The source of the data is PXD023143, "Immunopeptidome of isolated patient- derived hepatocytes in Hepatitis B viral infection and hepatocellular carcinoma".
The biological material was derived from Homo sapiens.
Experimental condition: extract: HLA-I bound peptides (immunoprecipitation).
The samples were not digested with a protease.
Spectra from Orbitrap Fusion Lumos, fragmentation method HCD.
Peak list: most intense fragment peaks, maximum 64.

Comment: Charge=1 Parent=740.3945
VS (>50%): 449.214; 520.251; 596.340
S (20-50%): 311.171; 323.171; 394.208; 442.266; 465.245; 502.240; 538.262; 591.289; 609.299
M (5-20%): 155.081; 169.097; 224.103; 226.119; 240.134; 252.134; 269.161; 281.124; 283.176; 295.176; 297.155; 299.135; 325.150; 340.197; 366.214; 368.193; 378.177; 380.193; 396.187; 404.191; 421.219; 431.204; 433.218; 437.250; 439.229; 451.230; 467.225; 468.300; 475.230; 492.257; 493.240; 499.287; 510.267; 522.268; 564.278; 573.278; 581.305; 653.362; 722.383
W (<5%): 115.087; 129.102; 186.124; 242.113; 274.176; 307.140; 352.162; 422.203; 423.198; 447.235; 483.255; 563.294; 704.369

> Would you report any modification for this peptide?
No.

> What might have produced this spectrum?
SGPGPAAAL
Probability correct: 0.85
Lower-ranked matches: PGSGPAAAL [0.15]

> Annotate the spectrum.
mz,ion
596.340,y7
520.251,b7-H2O
449.214,b6-H2O
442.266,y5
394.208,int. PGPAA
591.289,b8-H2O
323.171,int. PGPA
465.245,int. PGPAAA
538.262,b7
609.299,b8
311.171,int. PAAA
240.134,int. PAA
467.225,b6
281.124,b4-H2O
378.177,b5-H2O
722.383,prec-H2O
299.135,b4
510.267,a7
155.081,int. GP
169.097,int. PA
396.187,b5
653.362,y8
499.287,y6
297.155,int. GPAA
581.305,a8
252.134,int. PGP
368.193,a5
226.119,int. GPA
439.229,a6
274.176,y3
242.113,b3

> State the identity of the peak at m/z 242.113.
The peak at m/z 242.113 is b3: the first 3 residues (SGP), charge 1+.

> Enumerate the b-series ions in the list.
b3, b4, b5, b6, b7 and b8.

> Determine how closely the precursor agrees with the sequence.
The theoretical value, m/z 740.3937, yields a relative error of +1.0 ppm.

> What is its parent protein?
Hypermethylated in cancer 1 protein (HIC1, Q14526), residues 221 to 229.